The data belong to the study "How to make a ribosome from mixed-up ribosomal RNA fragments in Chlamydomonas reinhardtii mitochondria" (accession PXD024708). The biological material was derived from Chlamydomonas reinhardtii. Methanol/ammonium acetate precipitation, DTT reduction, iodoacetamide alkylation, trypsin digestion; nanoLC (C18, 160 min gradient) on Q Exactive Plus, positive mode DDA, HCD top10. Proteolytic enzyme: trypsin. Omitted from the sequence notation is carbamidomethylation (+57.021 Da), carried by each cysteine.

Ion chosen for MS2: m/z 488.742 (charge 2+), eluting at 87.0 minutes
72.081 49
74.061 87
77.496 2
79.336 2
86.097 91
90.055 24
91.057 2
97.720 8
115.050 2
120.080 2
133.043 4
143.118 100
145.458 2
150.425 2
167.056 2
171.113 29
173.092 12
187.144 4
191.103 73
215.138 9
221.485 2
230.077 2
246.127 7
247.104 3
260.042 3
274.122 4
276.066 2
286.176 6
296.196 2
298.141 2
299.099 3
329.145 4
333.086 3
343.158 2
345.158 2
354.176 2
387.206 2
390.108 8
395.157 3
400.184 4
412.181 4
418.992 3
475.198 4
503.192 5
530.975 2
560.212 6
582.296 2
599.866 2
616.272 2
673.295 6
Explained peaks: 90.055 (y1 +A) | 191.103 (y2 +T) | 171.113 (b2 +AV) | 400.184 (b5 +GGD) | 560.212 (b6 +C) | 673.295 (b7 +I) | 173.092 (y2-H2O) | 286.176 (y3-H2O) | 143.118 (a2) | 115.050 (int GG) | 187.144 (int LT-CO) | 215.138 (int LT) | 230.077 (int GGD) | 246.127 (int CI-CO) | 274.122 (int CI) | 276.066 (int DC) | 329.145 (int VGGD) | 333.086 (int GDC) | 387.206 (int CIL) | 390.108 (int GGDC) | 72.081 (imm. V) | 74.061 (imm. T) | 86.097 (imm. L/I) | 133.043 (imm. C(cam)) | 91.057 (y1 M+1)
Candidate: AVGGDCILTA
Confidence: 0.99
Formula: C40H69N11O15S
Theoretical neutral mass: 975.4695 Da
Share of listed intensity explained: 89%
Protein: Large ribosomal subunit protein uL15/eL18 domain-containing protein (CHLRE_02g115200v5, A8I2T0)
Position in protein: 138-147
Protein's organism: Chlamydomonas reinhardtii
Stretches of unproven order: A1-V2, G3-D5